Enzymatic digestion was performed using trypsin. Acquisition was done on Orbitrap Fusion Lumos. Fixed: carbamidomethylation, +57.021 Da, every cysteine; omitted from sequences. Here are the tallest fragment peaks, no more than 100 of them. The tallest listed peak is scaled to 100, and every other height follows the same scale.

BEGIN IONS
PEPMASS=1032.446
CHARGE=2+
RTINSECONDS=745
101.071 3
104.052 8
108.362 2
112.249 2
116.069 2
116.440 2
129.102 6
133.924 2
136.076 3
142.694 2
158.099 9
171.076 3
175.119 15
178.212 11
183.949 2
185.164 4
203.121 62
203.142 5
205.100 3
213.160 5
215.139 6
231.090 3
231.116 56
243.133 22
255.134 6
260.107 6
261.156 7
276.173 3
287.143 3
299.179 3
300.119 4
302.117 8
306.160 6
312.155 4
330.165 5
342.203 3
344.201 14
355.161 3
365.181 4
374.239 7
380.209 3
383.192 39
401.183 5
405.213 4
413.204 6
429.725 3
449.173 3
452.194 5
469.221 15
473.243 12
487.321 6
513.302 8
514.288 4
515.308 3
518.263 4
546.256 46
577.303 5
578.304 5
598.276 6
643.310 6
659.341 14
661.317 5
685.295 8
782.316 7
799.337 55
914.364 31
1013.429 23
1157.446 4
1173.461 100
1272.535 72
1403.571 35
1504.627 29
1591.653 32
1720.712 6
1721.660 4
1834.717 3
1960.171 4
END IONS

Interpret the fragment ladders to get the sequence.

At charge 2+, a precursor m/z of 1032.446 gives a neutral mass of 2062.877 Da.

y series read C-terminus first; origin at water plus a proton (19.018):
y1 175.119: +156.101 = R
y2 306.160: +131.041 = M
y3 469.221: +163.061 = Y
y5 685.295: +216.074 = a gap that fits D + T, or E + S (order open)
y6 799.337: +114.042 = N
y7 914.364: +115.027 = D
y8 1013.429: +99.065 = V
y9 1173.461: +160.032 = C(+57.02)
y10 1272.535: +99.074 = V
y11 1403.571: +131.036 = M
y12 1504.627: +101.056 = T
y13 1591.653: +87.026 = S
y14 1720.712: +129.059 = E
MH+ exceeds the last y ion by 343.17, corresponding to a gap, left open

b-ion series, N-terminus onward, starting at 1.007 (a proton):
b2 231.116: +230.109 = a gap that fits E + T, or M + V (order open)
b3 344.201: +113.085 = L/I
b4 473.243: +129.042 = E
b6 661.317: +188.074 = a gap that fits G + M, or S + T (order open)

These steps get as far as [gap 230.109]LESTMVCVDN[gap 216.074]YMR, leaving the gaps open. Read L as L or I.

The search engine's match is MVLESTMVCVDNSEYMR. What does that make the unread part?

MV accounts for the 230.109 gap (calc. 230.109).
SE accounts for the 216.074 gap (calc. 216.075).
Calculated mass 2062.883 Da; observed 2062.877 Da.

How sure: 99%
Identified fragments: y9 = 1173.461, y10 = 1272.535, a2 = 203.121, b2 = 231.116, y6 = 799.337, y11 = 1403.571, y13 = 1591.653, y7 = 914.364, y12 = 1504.627, y8 = 1013.429, internal LE = 243.133, y1 = 175.119, y3 = 469.221, b3 = 344.201, b4 = 473.243, y5 = 685.295, M immonium = 104.052, y6-NH3 = 782.316, y14 = 1720.712, internal LE-CO = 215.139, b6-H2O = 643.310, internal VC = 260.107, y2 = 306.160, y3-NH3 = 452.194, internal LES = 330.165, internal VL = 213.160, b6 = 661.317, internal VL-CO = 185.164, internal LES-H2O = 312.155, internal ESTM = 449.173, internal VLE = 342.203, Y immonium = 136.076